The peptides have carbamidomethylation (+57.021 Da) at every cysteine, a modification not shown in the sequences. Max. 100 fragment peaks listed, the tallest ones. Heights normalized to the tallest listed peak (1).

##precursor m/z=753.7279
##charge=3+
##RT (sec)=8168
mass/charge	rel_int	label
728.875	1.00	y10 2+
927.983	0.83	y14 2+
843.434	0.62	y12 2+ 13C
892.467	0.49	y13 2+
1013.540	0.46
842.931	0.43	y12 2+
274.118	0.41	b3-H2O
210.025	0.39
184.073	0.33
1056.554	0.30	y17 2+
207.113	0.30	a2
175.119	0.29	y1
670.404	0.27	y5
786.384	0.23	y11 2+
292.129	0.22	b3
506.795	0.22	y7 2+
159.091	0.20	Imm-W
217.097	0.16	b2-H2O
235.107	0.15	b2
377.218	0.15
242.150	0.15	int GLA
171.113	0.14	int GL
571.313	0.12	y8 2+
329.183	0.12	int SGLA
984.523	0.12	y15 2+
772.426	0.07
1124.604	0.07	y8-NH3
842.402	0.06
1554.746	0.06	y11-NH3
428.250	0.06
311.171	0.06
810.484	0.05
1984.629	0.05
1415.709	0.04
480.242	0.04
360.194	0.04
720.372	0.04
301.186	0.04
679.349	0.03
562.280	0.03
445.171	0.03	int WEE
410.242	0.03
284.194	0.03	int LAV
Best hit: FSGLAVIDWEEWRPLWVR
Certainty: 99%
Theoretical neutral mass: 2258.1637 Da | Precursor error: -0.8 ppm | Explained intensity: 78% | Bond coverage: 12 of 17 | Measured neutral mass: 2258.162 Da

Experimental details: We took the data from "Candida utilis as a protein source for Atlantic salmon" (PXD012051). The sample was obtained from Salmo salar. Conditions of this sample: material: blood plasma. The digesting enzyme was trypsin. Spectra from Q Exactive.